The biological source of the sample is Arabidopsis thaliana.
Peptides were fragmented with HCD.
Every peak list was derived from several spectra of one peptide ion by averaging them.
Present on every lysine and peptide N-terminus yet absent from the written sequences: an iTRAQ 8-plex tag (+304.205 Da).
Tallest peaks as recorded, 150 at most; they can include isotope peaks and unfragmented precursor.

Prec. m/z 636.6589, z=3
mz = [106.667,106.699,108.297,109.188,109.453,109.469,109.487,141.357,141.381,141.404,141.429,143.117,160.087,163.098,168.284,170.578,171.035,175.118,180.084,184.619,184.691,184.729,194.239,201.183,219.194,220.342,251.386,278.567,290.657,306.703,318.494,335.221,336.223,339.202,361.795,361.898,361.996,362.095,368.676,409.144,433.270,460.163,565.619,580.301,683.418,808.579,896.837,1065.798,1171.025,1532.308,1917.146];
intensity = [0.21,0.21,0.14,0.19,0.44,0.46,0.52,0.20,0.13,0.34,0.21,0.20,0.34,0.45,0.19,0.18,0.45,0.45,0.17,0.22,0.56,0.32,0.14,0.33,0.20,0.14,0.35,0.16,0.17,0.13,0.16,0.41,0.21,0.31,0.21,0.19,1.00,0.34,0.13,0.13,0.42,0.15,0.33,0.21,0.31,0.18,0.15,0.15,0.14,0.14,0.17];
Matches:
1. QM[+15.9949]MQEEQPLQVAR	probable
PTMs: oxidation on M2 | Molecular formula: C72[13C]7H134N23[15N]O26S2 | Theoretical neutral mass: 1906.9548 Da | Backbone bonds with an ion: 4 of 12 | Order not shown by the fragments: M3-Q7, P8-A12
Fragment matches: 175.118 = y1, 683.418 = y6, 433.270 = b1, 580.301 = b2